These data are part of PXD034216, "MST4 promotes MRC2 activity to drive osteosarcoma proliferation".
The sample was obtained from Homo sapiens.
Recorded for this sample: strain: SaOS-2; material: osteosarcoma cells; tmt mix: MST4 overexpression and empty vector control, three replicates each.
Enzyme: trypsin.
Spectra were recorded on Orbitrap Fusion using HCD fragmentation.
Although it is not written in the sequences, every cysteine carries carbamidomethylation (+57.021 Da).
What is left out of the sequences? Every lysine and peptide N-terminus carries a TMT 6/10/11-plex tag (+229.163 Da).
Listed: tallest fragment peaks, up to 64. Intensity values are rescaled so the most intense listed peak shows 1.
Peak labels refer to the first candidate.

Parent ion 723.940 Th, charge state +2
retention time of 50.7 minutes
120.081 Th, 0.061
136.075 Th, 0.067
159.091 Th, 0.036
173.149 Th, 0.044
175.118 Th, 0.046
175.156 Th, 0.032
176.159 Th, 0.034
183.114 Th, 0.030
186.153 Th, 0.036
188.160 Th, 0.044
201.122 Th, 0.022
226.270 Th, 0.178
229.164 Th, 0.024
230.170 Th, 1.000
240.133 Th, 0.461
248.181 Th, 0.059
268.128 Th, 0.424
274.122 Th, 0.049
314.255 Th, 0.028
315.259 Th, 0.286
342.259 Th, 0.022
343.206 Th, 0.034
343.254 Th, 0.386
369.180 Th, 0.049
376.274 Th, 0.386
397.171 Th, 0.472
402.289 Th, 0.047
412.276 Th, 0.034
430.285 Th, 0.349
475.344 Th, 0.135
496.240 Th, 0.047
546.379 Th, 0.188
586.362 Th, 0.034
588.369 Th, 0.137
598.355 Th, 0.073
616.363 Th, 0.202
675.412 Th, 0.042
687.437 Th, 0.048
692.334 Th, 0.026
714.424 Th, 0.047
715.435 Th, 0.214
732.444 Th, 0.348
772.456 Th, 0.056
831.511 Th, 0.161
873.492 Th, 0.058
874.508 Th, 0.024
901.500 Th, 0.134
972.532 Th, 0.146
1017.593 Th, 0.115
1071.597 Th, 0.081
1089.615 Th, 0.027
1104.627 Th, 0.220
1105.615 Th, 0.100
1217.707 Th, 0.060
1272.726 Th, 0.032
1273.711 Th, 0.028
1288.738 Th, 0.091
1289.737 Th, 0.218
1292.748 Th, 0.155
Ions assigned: {"y1 +K": 376.274, "y2 +V": 475.344, "y3 +A": 546.379, "y5 +GE": 732.444, "y6 +V": 831.511, "y7 +W": 1017.593, "y8 +S": 1104.627, "b1 +I": 343.254, "b2 +S": 430.285, "b3 +W": 616.363, "b4 +V": 715.435, "b5 +G": 772.456, "b6 +E": 901.500, "b7 +A": 972.532, "b8 +V": 1071.597, "y5-18": 714.424, "b2-18": 412.276, "b3-18": 598.355, "a1": 315.259, "a2": 402.289, "a3": 588.369, "a4": 687.437, "W immonium": 159.091, "whole tag": 230.170}
Suggested sequence: ISWVGEAVK - 99%
Mods: only the fixed ones; Molecular formula: C62[13C]8H113N13[15N]2O17; Calculated monoisotopic mass: 1445.8648 Da; Share of listed intensity explained: 60%; Cleavages seen: 8 of 8; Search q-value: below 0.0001; Protein match: DNA (cytosine-5)-methyltransferase 1 (DNMT1, P26358); Organism: Homo sapiens